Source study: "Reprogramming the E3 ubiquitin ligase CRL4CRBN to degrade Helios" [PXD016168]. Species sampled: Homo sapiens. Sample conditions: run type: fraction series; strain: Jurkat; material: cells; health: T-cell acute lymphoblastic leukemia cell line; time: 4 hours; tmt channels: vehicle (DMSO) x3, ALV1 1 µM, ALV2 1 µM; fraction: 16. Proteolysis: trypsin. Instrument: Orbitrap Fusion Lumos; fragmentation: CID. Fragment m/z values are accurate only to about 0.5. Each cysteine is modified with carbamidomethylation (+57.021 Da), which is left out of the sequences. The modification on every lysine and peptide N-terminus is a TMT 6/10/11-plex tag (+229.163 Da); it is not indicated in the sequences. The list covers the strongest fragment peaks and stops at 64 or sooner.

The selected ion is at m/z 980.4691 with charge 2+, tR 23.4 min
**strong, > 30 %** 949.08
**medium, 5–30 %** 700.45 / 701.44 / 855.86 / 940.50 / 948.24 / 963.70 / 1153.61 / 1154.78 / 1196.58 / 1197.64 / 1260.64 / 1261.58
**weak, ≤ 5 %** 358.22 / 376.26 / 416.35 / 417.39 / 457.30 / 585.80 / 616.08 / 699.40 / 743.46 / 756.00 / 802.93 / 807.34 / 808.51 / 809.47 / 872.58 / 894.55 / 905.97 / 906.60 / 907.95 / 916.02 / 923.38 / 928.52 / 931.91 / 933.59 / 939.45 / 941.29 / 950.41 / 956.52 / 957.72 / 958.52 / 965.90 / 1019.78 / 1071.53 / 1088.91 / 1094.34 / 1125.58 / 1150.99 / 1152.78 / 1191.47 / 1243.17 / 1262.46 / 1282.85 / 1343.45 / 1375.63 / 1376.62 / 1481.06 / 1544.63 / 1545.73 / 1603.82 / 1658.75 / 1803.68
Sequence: QVQN[Deamidated]GPSPDEM[Oxidation]DIQR
Assignment confidence: 0.95
Modifications: deamidation on N4 and oxidation on M11; Theoretical neutral mass: 1958.9207 Da; Bonds covered: 4 of 14; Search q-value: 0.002; Protein: Ena/VASP-like protein (EVL, Q9UI08); Position in protein: 124-138; Precursor neutral mass: 1958.924 Da
Peak assignments:
416.35: y3
417.39: y3 iso1
457.30: b2
700.45: b4
701.44: b4 iso1
807.34: y6
1153.61: b9
1154.78: b9 iso1
1260.64: y11
1544.63: b12